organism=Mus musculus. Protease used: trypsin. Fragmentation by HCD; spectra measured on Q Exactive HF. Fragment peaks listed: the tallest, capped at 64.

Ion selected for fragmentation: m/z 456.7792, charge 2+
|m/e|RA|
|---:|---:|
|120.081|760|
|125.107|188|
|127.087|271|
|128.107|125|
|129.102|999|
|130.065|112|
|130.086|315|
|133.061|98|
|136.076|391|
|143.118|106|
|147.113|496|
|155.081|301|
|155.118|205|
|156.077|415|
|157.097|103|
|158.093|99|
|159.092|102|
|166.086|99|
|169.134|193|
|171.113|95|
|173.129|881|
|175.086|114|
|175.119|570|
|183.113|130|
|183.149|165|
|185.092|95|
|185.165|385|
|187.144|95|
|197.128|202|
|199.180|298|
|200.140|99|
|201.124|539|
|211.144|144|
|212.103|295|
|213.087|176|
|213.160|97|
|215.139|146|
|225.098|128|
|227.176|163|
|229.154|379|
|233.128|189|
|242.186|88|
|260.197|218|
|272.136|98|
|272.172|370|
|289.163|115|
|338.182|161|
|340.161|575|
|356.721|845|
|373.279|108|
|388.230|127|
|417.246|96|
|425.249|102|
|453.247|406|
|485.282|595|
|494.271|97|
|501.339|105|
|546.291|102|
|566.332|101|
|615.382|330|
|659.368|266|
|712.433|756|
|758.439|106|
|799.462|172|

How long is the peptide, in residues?
8 residues.

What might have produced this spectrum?
LSPNQILK
Confidence in the match: secure

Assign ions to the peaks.
129.102 y_1-18, 130.086 y_1-17, 147.113 y_1, 173.129 a_2, 183.113 b_2-18, 201.124 b_2, 242.186 y_2-18, 260.197 y_2, 340.161 internal PNQ, 356.721 y_6^2, 373.279 y_3, 453.247 internal PNQI, 501.339 y_4, 566.332 internal PNQIL, 615.382 y_5, 712.433 y_6, 799.462 y_7

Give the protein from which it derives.
ATP synthase peripheral stalk subunit OSCP, mitochondrial (Atp5po, Q9DB20), residues 165 to 172.

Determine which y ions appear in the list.
y1, y2, y3, y4, y5, y6 and y7.

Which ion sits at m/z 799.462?
Peak m/z 799.462 -> y_7: the last 7 residues (SPNQILK), charge 1+.

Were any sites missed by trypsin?
No.